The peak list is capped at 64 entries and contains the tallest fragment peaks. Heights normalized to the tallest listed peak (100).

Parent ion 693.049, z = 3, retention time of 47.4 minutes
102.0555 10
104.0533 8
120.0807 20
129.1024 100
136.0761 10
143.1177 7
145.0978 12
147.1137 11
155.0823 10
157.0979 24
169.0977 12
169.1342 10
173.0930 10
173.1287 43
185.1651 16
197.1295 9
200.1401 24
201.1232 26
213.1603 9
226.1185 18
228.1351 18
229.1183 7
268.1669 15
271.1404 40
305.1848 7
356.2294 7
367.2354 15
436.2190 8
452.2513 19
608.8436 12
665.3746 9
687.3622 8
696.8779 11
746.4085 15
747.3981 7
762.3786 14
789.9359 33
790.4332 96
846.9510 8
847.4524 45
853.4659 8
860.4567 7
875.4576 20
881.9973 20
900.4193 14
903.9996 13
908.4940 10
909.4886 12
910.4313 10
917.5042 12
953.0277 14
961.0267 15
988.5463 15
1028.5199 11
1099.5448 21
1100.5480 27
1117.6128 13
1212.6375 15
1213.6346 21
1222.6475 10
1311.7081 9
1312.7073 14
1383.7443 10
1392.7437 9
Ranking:
1) ATAAGTIVGIALKYVGDDVDK (99%)
Modified residues: none
Share of listed intensity explained: 27%
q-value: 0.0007
Protein match: S-layer protein (slp, Q6M088)
Protein's organism: Methanococcus maripaludis
Stretches of unproven order: A1-T2, T6-I7, G9-I10, A11-K13, Y14-V19
Assignments:
147.1137 y1
910.4313 y8
1222.6475 y11
1392.7437 y13
696.8779 y13^2
746.4085 y14^2
853.4659 y16^2
881.9973 y17^2
917.5042 y18^2
953.0277 y19^2
173.0930 b2
908.4940 b19^2
129.1024 y1-H2O
155.0823 b2-H2O
226.1185 b3-H2O
145.0978 a2
687.3622 precursor-NH3^3
136.0761 imm(Y)
Probable second peptide in the scan: GVNLNPVAVIAKDAFDFGTK/3 at m/z 692.71, with b2 157.0979, b3 271.1404, y3 305.1848, y4 452.2513, y8 900.4193, y10 1099.5448, y11 1212.6375, y12 1311.7081

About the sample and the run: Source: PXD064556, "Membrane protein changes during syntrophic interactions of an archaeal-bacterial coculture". The study covers Nitratidesulfovibrio vulgaris str. Hildenborough and Methanococcus maripaludis S2. Sample conditions: treatment: monoculture; material: whole cells; medium: CCMA medium, anaerobic, 37 °C; time: stationary phase. Digestion protease: trypsin. Fragment spectra were generated by HCD and measured on Orbitrap Exploris 480.